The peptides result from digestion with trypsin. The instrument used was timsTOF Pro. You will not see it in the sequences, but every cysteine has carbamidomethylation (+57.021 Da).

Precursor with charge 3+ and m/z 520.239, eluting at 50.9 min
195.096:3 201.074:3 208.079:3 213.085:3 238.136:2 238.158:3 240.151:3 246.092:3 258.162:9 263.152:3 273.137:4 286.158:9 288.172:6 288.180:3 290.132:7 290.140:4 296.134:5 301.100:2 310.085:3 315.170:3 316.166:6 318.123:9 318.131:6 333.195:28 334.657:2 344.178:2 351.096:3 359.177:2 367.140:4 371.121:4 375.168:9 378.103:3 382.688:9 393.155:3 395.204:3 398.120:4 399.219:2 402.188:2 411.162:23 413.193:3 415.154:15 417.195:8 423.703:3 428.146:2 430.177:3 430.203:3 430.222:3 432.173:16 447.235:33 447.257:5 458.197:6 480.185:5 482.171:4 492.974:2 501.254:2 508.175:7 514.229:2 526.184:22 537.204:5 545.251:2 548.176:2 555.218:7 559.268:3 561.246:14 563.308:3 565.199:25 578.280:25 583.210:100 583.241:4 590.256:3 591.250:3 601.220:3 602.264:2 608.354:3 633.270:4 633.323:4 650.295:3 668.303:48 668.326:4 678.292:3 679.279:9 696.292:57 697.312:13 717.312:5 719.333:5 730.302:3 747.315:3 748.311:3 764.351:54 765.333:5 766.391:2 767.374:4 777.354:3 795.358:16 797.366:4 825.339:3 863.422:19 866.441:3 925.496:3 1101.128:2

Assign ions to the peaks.
y2 +WK = 333.195; y3 +N = 447.235; y4 +M = 578.280; y5 +W = 764.351; y5²⁺ = 382.688; y6 +V = 863.422; b3 +HGT = 296.134; b4 +D = 411.162; b5 +D = 526.184; b6 +G = 583.210; b7 +I = 696.292; b8 +V = 795.358; y2-NH3 = 316.166; y3-NH3 = 430.203; y4-NH3 = 561.246; y5-NH3 = 747.315; y6-NH3²⁺ = 423.703; b4-H2O = 393.155; b5-H2O = 508.175; b6-H2O = 565.199; b7-H2O = 678.292; b8-H2O = 777.354; a6 = 555.218; a7 = 668.303; parent-H2O³⁺ = 514.229; MN internal = 246.092; VWM internal = 417.195; WMN internal = 432.173

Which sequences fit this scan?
{"HGTDDGIVWMNWK": "near certain"}

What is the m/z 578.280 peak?
The peak at m/z 578.280 belongs to y4, i.e. the last 4 residues (MNWK), charge 1+.

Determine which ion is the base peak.
The m/z 583.210 peak is b6, meaning the first 6 residues (HGTDDG), charge 1+.